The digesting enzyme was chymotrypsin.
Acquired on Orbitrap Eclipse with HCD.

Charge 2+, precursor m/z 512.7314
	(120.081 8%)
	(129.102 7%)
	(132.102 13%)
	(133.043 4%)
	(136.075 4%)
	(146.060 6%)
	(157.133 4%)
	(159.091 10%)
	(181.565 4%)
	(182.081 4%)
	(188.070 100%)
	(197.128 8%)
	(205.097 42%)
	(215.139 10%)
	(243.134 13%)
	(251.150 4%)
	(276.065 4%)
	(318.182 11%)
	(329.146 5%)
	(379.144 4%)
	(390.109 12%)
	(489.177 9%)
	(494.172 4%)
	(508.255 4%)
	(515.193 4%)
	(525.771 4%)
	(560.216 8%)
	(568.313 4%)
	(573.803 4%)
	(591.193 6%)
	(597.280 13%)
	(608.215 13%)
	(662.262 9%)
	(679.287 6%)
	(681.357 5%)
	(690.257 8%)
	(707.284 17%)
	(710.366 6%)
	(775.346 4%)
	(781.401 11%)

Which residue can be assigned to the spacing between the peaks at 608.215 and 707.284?
Subtraction gives 99.069, which matches the residue mass of valine (V) (99.068).

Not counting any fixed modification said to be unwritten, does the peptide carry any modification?
Yes. Present: carbamidomethylation on C3.

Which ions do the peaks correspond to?
205.097	y1 +W
318.182	y2 +L
379.144	b3 +FAC[Carbamidomethyl]
494.172	b4 +D
608.215	b5 +N
707.284	b6 +V
591.193	b5-NH3
690.257	b6-NH3
679.287	a6
329.146	internal-DNV
390.109	internal-C[Carbamidomethyl]DN
489.177	internal-C[Carbamidomethyl]DNV
120.081	imm F
133.043	imm C(cam)
159.091	imm W

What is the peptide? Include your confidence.
FAC[Carbamidomethyl]DNVLW (0.99)

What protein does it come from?
Peroxisomal membrane protein 11B (PEX11B, O96011), residues 97 to 104.

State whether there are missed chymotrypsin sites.
Count: 2. Location: after F1 and L7.